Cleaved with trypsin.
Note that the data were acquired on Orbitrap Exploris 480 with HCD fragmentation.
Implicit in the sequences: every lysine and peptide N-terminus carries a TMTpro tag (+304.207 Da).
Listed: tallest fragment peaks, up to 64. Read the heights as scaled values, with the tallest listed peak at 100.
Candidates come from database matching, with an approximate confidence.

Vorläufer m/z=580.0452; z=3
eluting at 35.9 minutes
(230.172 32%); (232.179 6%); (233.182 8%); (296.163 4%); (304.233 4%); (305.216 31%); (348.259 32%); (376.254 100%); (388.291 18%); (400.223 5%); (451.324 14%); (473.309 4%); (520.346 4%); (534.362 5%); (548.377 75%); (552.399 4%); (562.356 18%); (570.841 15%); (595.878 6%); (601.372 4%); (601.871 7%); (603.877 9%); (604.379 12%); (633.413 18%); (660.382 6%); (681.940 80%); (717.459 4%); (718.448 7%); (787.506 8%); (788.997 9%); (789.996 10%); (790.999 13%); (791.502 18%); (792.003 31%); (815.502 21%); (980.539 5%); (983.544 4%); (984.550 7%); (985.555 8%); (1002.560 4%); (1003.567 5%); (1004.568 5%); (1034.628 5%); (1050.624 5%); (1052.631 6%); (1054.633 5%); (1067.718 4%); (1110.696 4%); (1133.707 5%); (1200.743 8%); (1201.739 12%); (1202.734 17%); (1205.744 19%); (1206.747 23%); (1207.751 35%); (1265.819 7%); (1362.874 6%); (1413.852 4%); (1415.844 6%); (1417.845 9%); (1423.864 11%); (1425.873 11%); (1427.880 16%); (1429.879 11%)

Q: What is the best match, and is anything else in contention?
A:
#1 APPTSKPK - 0.98

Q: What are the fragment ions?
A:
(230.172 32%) unassigned; (232.179 6%) unassigned; (233.182 8%) unassigned; (296.163 4%) int PPT; (304.233 4%) unassigned; (305.216 31%) whole tag; (348.259 32%) a1; (376.254 100%) b1; (388.291 18%) unassigned; (400.223 5%) unassigned; (451.324 14%) y1; (473.309 4%) b2; (520.346 4%) unassigned; (534.362 5%) y4²⁺; (548.377 75%) y2; (552.399 4%) unassigned; (562.356 18%) unassigned; (570.841 15%) unassigned; (595.878 6%) b6²⁺; (601.372 4%) unassigned; (601.871 7%) unassigned; (603.877 9%) unassigned; (604.379 12%) unassigned; (633.413 18%) y6²⁺; (660.382 6%) unassigned; (681.940 80%) y7²⁺; (717.459 4%) unassigned; (718.448 7%) int PTSK; (787.506 8%) unassigned; (788.997 9%) unassigned; (789.996 10%) unassigned; (790.999 13%) unassigned; (791.502 18%) unassigned; (792.003 31%) unassigned; (815.502 21%) int PPTSK; (980.539 5%) unassigned; (983.544 4%) unassigned; (984.550 7%) unassigned; (985.555 8%) unassigned; (1002.560 4%) unassigned; (1003.567 5%) unassigned; (1004.568 5%) unassigned; (1034.628 5%) unassigned; (1050.624 5%) unassigned; (1052.631 6%) unassigned; (1054.633 5%) unassigned; (1067.718 4%) y4; (1110.696 4%) unassigned; (1133.707 5%) unassigned; (1200.743 8%) unassigned; (1201.739 12%) unassigned; (1202.734 17%) unassigned; (1205.744 19%) unassigned; (1206.747 23%) unassigned; (1207.751 35%) unassigned; (1265.819 7%) y6; (1362.874 6%) y7; (1413.852 4%) unassigned; (1415.844 6%) unassigned; (1417.845 9%) unassigned; (1423.864 11%) unassigned; (1425.873 11%) unassigned; (1427.880 16%) unassigned; (1429.879 11%) unassigned